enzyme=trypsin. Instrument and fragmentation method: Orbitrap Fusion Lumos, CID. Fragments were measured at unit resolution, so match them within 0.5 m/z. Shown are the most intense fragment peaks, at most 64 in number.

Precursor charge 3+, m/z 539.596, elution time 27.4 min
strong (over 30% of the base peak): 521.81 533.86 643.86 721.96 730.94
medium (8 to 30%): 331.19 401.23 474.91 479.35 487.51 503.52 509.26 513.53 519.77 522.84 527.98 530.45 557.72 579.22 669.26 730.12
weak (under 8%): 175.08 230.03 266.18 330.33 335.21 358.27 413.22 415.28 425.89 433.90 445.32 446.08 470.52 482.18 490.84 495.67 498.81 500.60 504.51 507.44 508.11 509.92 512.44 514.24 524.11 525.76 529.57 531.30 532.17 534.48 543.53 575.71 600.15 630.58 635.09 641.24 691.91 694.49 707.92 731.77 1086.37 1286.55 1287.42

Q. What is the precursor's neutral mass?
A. Result 1615.766 Da; calc: (m/z − 1.00728) × 3.

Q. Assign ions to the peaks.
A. 175.08 = y1 | 331.19 = y2 | 266.18 = y4 2+ | 474.91 = y7 2+ | 358.27 = b1 | 445.32 = b2 | 532.17 = b3 | 669.26 = b4 | 335.21 = b4 2+ | 415.28 = b5 2+ | 479.35 = b6 2+ | 1086.37 = b7 | 579.22 = b8 2+ | 1286.55 = b9 | 643.86 = b9 2+ | 721.96 = b10 2+ | 533.86 = parent-H2O 3+ | 1287.42 = b9 M+1

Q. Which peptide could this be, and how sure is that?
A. (+229.16)-QSSHC(+57.02)QEAERR - very high, 99%

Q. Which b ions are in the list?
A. b1, b2, b3, b4, b5, b6, b7, b8, b9 and b10.

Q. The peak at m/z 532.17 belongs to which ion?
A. The peak at m/z 532.17 is b3: the first 3 residues (QSS), charge 1+.